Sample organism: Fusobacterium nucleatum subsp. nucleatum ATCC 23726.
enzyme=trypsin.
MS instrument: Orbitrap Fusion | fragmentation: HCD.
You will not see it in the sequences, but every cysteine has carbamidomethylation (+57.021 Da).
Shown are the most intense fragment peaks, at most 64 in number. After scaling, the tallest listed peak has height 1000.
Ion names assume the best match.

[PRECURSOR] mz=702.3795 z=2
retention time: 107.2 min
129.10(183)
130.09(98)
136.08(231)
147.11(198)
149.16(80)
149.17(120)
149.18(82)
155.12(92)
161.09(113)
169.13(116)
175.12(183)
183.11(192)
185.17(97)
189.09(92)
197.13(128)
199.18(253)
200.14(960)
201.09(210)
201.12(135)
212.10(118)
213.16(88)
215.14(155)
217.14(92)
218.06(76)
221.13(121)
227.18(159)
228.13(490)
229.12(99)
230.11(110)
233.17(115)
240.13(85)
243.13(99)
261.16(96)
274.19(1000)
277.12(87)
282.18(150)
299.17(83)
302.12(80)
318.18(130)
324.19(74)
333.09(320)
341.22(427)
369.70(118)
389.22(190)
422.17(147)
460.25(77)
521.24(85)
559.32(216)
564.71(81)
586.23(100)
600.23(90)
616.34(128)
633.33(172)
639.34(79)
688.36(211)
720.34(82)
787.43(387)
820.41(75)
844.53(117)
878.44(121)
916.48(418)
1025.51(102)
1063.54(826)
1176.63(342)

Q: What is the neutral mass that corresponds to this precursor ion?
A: (m/z − 1.00728) × 2 = 1402.744 Da.

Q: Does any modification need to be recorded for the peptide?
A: No, nothing to report.

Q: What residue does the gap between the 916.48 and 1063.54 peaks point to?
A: Gap 147.06: phenylalanine (F), residue mass 147.07.

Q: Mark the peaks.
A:
175.12,y1 +R
274.19,y2 +V
389.22,y3 +D
460.25,y4 +A
559.32,y5 +V
688.36,y6 +E
787.43,y7 +V
916.48,y8 +E
1063.54,y9 +F
1176.63,y10 +L
228.13,b2 +NL
341.22,b3 +L
324.19,b3-NH3
200.14,a2
199.18,LL-CO internal
201.12,EV-CO internal
227.18,LL internal
229.12,EV internal
233.17,LF-CO internal
261.16,LF internal
277.12,FE internal

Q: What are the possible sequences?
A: NLLFEVEVADVR
Confidence: 0.99

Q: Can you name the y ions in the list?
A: y1, y2, y3, y4, y5, y6, y7, y8, y9 and y10.

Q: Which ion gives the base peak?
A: The peak at m/z 274.19 is the ion y2, which here means the last 2 residues (VR), charge 1+.

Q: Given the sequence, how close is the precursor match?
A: The calculated m/z comes out at 702.3801, for an error of -0.8 ppm.

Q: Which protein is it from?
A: Peptidyl-prolyl cis-trans isomerase (slyD, D5RCP9), residues 131 to 142.